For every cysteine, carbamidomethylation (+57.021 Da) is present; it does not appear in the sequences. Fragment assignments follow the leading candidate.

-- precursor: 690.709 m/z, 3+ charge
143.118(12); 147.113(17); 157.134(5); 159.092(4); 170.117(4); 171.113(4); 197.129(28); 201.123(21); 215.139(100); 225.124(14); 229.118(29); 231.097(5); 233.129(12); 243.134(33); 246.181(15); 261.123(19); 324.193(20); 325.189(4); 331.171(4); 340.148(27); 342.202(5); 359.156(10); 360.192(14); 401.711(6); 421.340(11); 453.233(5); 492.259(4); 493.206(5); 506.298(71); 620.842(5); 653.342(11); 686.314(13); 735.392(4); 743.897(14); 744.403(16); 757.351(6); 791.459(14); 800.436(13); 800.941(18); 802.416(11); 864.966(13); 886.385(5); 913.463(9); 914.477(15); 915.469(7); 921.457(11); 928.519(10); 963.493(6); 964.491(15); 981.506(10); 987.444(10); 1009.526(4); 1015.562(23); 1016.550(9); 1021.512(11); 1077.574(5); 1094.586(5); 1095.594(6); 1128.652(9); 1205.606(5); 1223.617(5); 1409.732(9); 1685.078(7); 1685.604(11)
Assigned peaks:
| m/z | ion |
|---|---|
| 147.113 | y(1)+ |
| 246.181 | y(2)+ |
| 506.298 | y(4)+ |
| 791.459 | y(7)+ |
| 928.519 | y(8)+ |
| 1015.562 | y(9)+ |
| 1128.652 | y(10)+ |
| 743.897 | y(13)++ |
| 800.436 | y(14)++ |
| 864.966 | y(15)++ |
| 243.134 | b(2)+ |
| 342.202 | b(3)+ |
| 735.392 | y(13)-NH3++ |
| 225.124 | b(2)-H2O+ |
| 324.193 | b(3)-H2O+ |
| 453.233 | b(4)-H2O+ |
| 215.139 | a(2)+ |
| 201.123 | internal IS |
| 229.118 | internal VE |
| 231.097 | internal TE |
| 233.129 | internal PY-CO |
| 261.123 | internal PY |
| 359.156 | internal TEQ |
| 360.192 | internal PYV |
| 744.403 | y(13)++ isotope |
| 800.941 | y(14)++ isotope |
Ranking: {"EIVELTEQISHATIPYVK": 0.99}
Molecular formula: C94H152N22O30 | Monoisotopic mass: 2069.1045 Da | Explained intensity: 61% | Bond coverage: 11 of 17 | Order not shown by the fragments: E1-I2, T6-Q8, A12-I14, P15-Y16

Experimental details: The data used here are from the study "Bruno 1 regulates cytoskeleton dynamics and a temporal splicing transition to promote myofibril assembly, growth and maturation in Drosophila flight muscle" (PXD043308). The biological source of the sample is Drosophila melanogaster. Conditions of this sample: material: flight muscle. Digest: trypsin. Data were collected with HCD fragmentation on Q Exactive HF.